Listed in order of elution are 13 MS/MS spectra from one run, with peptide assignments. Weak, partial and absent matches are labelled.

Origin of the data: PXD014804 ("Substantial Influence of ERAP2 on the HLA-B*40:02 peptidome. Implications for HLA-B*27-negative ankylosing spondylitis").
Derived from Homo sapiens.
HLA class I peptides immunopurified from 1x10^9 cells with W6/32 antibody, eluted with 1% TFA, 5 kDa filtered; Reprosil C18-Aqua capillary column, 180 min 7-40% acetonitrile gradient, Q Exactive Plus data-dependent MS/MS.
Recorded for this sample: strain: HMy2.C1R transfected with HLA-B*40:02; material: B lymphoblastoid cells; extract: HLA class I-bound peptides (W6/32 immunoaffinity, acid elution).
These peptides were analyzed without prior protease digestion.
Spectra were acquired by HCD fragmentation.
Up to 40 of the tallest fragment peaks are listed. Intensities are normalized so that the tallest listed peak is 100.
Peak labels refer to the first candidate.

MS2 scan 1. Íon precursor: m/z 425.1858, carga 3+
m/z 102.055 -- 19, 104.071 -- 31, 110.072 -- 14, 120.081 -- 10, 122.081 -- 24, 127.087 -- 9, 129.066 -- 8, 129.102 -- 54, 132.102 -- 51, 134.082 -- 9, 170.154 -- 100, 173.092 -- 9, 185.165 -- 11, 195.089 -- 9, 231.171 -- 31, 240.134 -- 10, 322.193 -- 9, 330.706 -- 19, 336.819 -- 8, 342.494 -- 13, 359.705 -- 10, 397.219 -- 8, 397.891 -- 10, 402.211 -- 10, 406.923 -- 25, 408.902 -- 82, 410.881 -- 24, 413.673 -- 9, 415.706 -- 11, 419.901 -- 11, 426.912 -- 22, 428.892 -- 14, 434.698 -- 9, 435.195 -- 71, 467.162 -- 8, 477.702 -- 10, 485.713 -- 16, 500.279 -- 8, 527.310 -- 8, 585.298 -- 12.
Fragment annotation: none made
Proposed peptides: unknown

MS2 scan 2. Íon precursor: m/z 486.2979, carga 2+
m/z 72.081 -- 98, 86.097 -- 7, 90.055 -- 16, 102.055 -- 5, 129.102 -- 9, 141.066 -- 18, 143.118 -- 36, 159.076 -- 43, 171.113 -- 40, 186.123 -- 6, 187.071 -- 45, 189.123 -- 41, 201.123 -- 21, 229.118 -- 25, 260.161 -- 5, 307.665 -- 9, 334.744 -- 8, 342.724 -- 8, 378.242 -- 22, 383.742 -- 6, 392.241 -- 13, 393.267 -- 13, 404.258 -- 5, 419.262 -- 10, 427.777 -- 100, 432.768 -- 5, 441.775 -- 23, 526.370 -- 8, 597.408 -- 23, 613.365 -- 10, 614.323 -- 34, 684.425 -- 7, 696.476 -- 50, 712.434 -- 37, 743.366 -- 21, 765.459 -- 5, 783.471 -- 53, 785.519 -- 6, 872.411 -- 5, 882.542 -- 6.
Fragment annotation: none made
Proposed peptides: unidentified

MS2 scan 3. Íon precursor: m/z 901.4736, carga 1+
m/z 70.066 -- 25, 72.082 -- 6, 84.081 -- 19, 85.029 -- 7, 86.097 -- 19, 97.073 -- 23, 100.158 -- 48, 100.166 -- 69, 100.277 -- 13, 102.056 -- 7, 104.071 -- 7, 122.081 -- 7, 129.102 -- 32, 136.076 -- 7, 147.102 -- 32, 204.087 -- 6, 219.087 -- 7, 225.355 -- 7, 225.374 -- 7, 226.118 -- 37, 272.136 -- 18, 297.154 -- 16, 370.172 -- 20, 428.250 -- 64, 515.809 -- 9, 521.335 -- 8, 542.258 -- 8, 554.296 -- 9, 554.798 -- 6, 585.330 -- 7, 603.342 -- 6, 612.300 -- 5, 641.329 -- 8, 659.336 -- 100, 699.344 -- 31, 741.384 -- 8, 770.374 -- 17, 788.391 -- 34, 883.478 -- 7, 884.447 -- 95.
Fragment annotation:
y5+: 659.34
y6+: 788.39
b5+: 641.33
b6+: 770.37
parent-H2O+: 883.48
parent-NH3+: 884.45
immonium L/I: 86.10
immonium E: 102.06
Proposed peptides:
- IERNQEI, probability 85%
- something else, probability 15%
Elemental formula: C37H64N12O14 | Explained intensity: 33% | Cleavages seen: 4 of 6

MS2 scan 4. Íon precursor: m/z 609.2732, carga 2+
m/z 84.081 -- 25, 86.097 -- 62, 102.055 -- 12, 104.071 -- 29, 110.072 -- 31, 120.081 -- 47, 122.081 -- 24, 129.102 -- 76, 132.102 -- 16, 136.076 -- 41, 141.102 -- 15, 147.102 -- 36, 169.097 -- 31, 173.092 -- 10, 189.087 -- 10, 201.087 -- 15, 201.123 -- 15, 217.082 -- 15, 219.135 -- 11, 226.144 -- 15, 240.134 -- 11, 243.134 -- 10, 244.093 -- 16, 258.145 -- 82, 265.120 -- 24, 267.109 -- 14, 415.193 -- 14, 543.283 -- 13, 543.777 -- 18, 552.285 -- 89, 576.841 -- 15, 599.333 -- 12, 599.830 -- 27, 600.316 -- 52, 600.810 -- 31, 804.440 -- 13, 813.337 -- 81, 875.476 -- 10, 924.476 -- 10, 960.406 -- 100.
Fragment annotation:
y3+: 258.15
b3+: 415.19
b7+: 813.34
b8+: 960.41
y3-H2O+: 240.13
immonium E: 102.06
immonium F: 120.08
Proposed peptides:
- REEPGEDFPAA, probability 80%
- something else, probability 20%

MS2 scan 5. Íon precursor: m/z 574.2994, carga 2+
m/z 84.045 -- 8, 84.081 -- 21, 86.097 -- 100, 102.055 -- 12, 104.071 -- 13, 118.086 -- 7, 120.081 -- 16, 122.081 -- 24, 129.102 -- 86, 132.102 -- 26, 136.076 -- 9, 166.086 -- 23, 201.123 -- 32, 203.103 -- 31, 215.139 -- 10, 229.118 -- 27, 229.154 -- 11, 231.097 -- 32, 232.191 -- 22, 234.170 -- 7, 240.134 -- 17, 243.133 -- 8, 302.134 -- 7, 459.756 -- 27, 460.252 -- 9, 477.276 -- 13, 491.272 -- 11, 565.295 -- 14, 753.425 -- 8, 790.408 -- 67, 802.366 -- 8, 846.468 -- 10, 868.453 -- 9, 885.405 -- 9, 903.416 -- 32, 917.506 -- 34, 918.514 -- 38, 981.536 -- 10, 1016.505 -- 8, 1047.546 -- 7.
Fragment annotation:
y1+: 132.10
y8+: 846.47
y9+: 917.51
b2+: 231.10
b3+: 302.13
b8+: 802.37
b9+: 903.42
b10+: 1016.51
b9-H2O+: 885.41
a2+: 203.10
parent-H2O++: 565.30
immonium E-H2O: 84.05
immonium L/I: 86.10
immonium E: 102.06
y9+ iso1: 918.51
Proposed peptides:
- TEAASRADTIL, probability 90%
Elemental formula: C47H82N14O19 | Explained intensity: 43% | Cleavages seen: 5 of 10

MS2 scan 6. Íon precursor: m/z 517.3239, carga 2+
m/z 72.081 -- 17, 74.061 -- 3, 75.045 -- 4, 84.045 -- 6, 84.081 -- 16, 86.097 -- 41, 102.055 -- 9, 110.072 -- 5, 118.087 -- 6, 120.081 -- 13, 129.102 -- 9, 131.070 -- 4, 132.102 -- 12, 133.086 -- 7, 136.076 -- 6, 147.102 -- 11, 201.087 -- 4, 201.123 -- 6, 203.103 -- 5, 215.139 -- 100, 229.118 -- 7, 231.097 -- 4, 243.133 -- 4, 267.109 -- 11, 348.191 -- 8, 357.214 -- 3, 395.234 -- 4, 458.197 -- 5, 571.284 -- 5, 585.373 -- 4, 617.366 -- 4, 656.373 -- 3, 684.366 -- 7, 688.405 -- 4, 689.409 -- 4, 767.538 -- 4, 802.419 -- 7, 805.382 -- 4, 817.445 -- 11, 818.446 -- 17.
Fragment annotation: none made
Proposed peptides: unassigned

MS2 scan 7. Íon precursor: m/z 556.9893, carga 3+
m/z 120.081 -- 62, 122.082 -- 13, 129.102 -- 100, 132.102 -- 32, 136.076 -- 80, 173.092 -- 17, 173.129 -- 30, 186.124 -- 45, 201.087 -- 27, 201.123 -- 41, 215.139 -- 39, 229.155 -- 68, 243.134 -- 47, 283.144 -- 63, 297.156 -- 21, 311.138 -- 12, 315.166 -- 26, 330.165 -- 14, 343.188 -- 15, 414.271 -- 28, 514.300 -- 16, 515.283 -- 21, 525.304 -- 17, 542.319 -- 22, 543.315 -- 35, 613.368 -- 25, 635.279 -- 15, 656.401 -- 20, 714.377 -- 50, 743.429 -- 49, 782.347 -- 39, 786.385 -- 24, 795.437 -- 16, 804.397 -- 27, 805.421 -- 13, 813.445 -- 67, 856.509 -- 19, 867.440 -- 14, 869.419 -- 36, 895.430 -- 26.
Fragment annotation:
y1+: 132.10
y2+: 229.16
y4+: 414.27
y5+: 543.32
y6+: 656.40
y7+: 743.43
y8+: 856.51
b2+: 201.09
b8+: 714.38
b9+: 813.45
y5-H2O+: 525.30
b9-H2O+: 795.44
a2+: 173.09
EGK-H2O internal: 297.16
EGK internal: 315.17
SLE internal: 330.17
Proposed peptides:
- AEKLGGSAVISLEGKPL, probability 99%
Elemental formula: C74H129N19O24 | Explained intensity: 38% | Cleavages seen: 9 of 16

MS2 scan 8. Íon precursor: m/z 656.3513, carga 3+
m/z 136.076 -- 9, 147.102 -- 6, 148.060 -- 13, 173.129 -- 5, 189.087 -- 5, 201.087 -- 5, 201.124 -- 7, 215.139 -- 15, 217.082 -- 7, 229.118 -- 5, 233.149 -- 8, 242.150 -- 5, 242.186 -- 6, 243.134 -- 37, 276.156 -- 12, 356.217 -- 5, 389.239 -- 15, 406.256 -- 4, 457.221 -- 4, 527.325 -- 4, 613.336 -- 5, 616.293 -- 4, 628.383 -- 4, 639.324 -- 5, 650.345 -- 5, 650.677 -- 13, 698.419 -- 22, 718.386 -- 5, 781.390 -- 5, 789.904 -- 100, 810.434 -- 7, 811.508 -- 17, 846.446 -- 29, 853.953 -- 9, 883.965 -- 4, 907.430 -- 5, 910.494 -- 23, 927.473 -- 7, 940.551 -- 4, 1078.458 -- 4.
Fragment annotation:
y1+: 148.06
y2+: 276.16
y3+: 389.24
y13++: 810.43
y14++: 883.97
y15++: 927.47
b2+: 201.12
b6+: 718.39
b13++: 789.90
b14++: 846.45
b15++: 910.49
b13-NH3++: 781.39
a2+: 173.13
parent-H2O+++: 650.35
parent-NH3+++: 650.68
DL internal: 229.12
IK internal: 242.19
immonium Y: 136.08
Proposed peptides:
- LSFVRDLNQYRADIKE, probability 90%
Elemental formula: C87H139N25O27 | Explained intensity: 60% | Cleavages seen: 7 of 15

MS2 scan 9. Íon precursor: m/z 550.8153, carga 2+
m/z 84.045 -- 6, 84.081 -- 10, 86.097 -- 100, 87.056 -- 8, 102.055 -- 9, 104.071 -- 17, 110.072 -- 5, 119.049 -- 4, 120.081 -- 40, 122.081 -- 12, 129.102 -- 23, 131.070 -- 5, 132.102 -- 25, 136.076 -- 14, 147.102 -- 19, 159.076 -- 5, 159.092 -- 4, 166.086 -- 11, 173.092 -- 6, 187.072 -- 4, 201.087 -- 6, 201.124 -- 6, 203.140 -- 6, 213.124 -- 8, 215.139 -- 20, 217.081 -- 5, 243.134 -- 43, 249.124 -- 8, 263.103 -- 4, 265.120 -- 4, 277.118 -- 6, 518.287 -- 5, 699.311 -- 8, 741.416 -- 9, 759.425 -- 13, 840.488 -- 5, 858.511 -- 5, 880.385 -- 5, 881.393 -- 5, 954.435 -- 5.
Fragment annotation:
y1+: 132.10
y7+: 759.43
y7-H2O+: 741.42
a2+: 201.12
immonium E-H2O: 84.05
immonium L/I: 86.10
immonium N: 87.06
immonium E: 102.06
Proposed peptides:
- IDITNVAELL, probability 30%
- LEVVAATPTSL, probability 5%
- something else, probability 65%

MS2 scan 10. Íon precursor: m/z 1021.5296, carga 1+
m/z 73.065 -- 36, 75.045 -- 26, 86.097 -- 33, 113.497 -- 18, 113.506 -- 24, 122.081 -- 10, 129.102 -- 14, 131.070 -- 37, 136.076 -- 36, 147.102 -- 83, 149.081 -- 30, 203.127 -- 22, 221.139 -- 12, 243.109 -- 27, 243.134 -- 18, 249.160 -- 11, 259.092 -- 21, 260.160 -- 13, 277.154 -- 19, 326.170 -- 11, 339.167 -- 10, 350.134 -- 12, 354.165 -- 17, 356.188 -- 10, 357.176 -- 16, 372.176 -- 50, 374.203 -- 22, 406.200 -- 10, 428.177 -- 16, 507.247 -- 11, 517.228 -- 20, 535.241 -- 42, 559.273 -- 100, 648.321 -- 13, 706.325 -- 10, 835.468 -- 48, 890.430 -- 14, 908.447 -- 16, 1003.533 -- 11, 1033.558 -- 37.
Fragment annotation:
y2+: 260.16
y3+: 374.20
b2+: 259.09
b3+: 372.18
b4+: 535.24
b5+: 648.32
b7+: 890.43
b4-H2O+: 517.23
a4+: 507.25
EIY internal: 406.20
immonium L/I: 86.10
immonium Y: 136.08
Proposed peptides:
- EEIYINQL, probability 90%
Elemental formula: C46H72N10O16 | Explained intensity: 29% | Cleavages seen: 6 of 7

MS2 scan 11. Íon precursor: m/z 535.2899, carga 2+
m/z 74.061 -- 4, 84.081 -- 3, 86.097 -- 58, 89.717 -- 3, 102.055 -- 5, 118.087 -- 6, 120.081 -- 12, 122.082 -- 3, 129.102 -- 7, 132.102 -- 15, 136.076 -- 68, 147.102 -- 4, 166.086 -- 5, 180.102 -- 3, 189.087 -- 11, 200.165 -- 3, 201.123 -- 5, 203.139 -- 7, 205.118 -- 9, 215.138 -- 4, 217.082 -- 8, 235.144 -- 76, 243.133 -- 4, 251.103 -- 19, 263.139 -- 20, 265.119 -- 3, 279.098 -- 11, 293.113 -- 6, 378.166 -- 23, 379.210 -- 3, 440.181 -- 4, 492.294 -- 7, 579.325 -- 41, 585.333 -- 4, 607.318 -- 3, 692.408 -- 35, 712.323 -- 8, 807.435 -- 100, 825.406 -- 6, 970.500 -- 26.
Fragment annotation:
y1+: 166.09
y3+: 379.21
y4+: 492.29
y5+: 579.33
y6+: 692.41
y7+: 807.44
y8+: 970.50
b2+: 263.14
b3+: 378.17
a2+: 235.14
LS internal: 201.12
YD-CO internal: 251.10
YD internal: 279.10
immonium L/I: 86.10
immonium F: 120.08
immonium Y: 136.08
Proposed peptides:
- VYDLSIRGF, probability 99%
Elemental formula: C50H76N12O14 | Explained intensity: 79% | Cleavages seen: 7 of 8

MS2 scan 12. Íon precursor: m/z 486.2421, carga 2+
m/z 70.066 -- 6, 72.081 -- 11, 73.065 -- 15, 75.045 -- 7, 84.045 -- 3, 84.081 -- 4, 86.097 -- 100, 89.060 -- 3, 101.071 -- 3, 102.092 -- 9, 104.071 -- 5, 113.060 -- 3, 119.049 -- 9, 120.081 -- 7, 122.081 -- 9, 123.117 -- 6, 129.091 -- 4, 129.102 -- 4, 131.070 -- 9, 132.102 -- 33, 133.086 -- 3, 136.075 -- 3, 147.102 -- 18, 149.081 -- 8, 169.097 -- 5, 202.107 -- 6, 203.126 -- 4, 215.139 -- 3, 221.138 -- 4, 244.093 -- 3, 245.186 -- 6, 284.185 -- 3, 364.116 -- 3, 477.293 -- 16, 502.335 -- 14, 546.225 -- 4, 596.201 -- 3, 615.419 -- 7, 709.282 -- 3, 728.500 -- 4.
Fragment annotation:
y1+: 132.10
y2+: 245.19
b3+: 364.12
b5-H2O+: 596.20
b6-H2O+: 709.28
immonium E-H2O: 84.05
immonium L/I: 86.10
immonium Y: 136.08
Proposed peptides:
- SEM(+15.99)YSLLI, probability 55%
- something else, probability 45%

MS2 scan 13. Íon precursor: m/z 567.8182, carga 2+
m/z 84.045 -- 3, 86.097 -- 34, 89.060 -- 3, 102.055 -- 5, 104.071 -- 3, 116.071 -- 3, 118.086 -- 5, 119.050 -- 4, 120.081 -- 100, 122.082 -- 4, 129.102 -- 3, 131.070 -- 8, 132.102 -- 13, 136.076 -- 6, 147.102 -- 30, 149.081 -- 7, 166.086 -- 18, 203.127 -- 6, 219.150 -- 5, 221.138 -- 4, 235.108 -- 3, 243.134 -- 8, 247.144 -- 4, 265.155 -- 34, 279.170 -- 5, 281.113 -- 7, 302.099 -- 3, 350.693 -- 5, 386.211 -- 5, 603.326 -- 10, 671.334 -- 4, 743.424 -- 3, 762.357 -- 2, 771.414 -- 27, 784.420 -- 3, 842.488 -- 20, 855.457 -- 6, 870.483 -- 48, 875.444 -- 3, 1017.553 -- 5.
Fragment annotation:
y1+: 118.09
y2+: 265.16
b5+: 603.33
b6++: 350.69
b7+: 771.41
b7++: 386.21
b8+: 870.48
b9+: 1017.55
y2-H2O+: 247.14
a7+: 743.42
a8+: 842.49
immonium E-H2O: 84.05
immonium L/I: 86.10
immonium E: 102.06
immonium F: 120.08
Proposed peptides:
- REGIFPAVFV, probability 90%
Elemental formula: C55H83N13O13 | Explained intensity: 65% | Cleavages seen: 5 of 9